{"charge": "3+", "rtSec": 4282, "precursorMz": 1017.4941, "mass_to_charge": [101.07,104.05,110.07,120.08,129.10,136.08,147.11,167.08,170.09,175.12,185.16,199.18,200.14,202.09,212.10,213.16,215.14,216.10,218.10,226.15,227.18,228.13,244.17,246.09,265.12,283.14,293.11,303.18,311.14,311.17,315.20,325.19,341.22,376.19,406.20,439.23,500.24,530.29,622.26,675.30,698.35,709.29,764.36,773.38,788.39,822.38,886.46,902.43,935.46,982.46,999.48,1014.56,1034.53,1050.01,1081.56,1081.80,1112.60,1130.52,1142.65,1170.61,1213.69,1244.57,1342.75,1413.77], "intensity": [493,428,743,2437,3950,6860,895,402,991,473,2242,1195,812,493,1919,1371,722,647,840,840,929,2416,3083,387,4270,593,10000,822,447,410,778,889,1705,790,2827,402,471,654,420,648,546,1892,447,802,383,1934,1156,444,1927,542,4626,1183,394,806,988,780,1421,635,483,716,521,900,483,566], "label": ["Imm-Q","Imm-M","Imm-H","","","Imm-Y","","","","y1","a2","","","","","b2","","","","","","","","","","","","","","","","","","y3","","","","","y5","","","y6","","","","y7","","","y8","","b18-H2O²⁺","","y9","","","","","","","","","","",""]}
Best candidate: VLYDAEISQIHQ(deam)SVTDTNVILSMDNSR picked at isotope +1 [tentative, 40%]; or VLYDAEISQ(deam)IHQSVTDTNVILSMDNSR picked at isotope +1 [doubtful, 30%]; or VLYDAEISQIHQ(deam)SVTDTN(deam)VILSMDNSR [doubtful, 10%]; or VLYDAEISQ(deam)IHQSVTDTN(deam)VILSMDNSR [doubtful, 5%]
Organism: Homo sapiens

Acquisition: Organism of origin: Mus musculus. Sample details: strain: Fh1fl/fl cell line; material: cells; genotype: wild type (Fh1 floxed); treatment: normal IgG pull-down; time: 48 hours culture; extract: RIME immunoprecipitation, on-bead tryptic digest. The proteins had been digested by trypsin. The mass spectrometer used was Q Exactive HF, with HCD as the fragmentation method.